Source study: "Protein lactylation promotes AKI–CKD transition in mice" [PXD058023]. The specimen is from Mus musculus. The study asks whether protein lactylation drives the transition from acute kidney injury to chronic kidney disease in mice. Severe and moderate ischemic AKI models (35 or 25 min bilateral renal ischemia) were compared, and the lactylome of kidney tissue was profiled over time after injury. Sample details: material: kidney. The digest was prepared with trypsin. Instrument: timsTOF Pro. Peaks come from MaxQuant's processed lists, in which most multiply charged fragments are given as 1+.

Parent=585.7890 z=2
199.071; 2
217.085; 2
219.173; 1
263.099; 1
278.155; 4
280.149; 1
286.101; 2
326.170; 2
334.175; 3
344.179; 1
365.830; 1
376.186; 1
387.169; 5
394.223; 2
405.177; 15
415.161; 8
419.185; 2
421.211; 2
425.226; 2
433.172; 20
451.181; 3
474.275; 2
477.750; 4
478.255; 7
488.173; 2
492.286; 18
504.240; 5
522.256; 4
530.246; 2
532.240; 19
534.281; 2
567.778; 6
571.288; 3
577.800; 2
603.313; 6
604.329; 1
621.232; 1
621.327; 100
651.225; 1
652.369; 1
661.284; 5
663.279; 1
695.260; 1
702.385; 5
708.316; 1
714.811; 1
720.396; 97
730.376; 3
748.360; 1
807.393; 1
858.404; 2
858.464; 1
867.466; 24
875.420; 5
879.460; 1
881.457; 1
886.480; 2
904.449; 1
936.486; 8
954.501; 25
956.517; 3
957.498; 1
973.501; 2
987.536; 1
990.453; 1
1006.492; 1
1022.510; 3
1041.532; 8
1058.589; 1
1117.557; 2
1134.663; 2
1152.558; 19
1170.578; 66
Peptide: ESSFVEK[hydroxyisobutyryl]MK
Certainty: high
PTMs: hydroxyisobutyrylation on K7
Calculated mass: 1169.5638 Da
Precursor error: -0.3 ppm
Matched intensity: 77%
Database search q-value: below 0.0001
Source protein: NADPH--cytochrome P450 reductase (Por, P37040)
Peak labels:
| m/z | ion |
|---|---|
| 621.327 | y4 |
| 720.396 | y5 |
| 1170.578 | prec |
| 954.501 | y7 |
| 867.466 | y6 |
| 433.172 | b4-H2O |
| 532.240 | b5-H2O |
| 492.286 | y3 |
| 936.486 | y7-H2O |
| 1041.532 | y8 |
| 603.313 | y4-H2O |
| 661.284 | b6-H2O |
| 875.420 | b7-H2O |
| 702.385 | y5-H2O |
| 477.750 | y7^2 |
| 278.155 | y2 |
| 451.181 | b4 |
| 334.175 | SFV internal |
| 199.071 | b2-H2O |
| 326.170 | EK[hydroxyisobutyryl]-H2O internal |
| 286.101 | b3-H2O |
| 421.211 | SSFV internal |
| 425.226 | y6-H2O^2 |
| 474.275 | y3-H2O |
| 217.085 | b2 |
| 376.186 | FVE internal |
| 344.179 | EK[hydroxyisobutyryl] internal |